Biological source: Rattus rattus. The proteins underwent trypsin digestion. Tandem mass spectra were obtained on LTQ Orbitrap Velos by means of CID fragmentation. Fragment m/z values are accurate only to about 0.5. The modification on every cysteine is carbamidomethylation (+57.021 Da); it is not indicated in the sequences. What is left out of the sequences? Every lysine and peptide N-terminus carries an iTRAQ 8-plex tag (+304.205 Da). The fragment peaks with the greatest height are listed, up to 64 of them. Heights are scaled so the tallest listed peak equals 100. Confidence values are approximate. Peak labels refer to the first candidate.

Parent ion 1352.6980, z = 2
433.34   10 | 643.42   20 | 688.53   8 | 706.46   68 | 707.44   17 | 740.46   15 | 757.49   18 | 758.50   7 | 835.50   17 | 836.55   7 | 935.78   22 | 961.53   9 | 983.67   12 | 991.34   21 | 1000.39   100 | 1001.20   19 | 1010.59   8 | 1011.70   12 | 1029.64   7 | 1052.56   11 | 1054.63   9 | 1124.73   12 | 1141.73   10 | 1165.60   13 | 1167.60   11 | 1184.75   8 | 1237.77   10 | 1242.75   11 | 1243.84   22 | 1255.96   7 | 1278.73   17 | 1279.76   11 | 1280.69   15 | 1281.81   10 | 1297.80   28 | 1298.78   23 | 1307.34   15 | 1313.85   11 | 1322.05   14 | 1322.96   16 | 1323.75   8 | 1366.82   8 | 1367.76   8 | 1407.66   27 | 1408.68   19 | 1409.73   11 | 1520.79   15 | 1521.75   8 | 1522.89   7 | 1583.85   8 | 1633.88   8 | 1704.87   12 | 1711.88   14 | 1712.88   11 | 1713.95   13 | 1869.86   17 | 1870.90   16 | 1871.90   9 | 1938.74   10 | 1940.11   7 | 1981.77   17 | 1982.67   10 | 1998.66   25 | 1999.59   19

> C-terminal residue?
Arginine, R.

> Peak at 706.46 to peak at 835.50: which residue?
It works out to 129.04, which fits glutamate (E) (residue mass 129.04).

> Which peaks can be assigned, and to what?
433.34 is b2, 643.42 is y5, 688.53 is b5-18, 706.46 is b5, 707.44 is b5 M+1, 740.46 is y6-17, 757.49 is y6, 758.50 is y6 M+1, 835.50 is b6, 836.55 is b6 M+1, 935.78 is y16^2, 1000.39 is y17^2 or y8, 1052.56 is b8, 1054.63 is y9-17, 1165.60 is b9, 1167.60 is y10-17, 1184.75 is y10, 1278.73 is b10, 1280.69 is y11-17, 1281.81 is y11-17 M+1, 1297.80 is y11, 1298.78 is y11 M+1, 1407.66 is b11, 1408.68 is b11 M+1, 1520.79 is b12, 1521.75 is b12 M+1, 1633.88 is b13, 1704.87 is b14

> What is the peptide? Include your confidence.
GAGTDEGCLIEILASRNPEEIR
Est. probability: 99%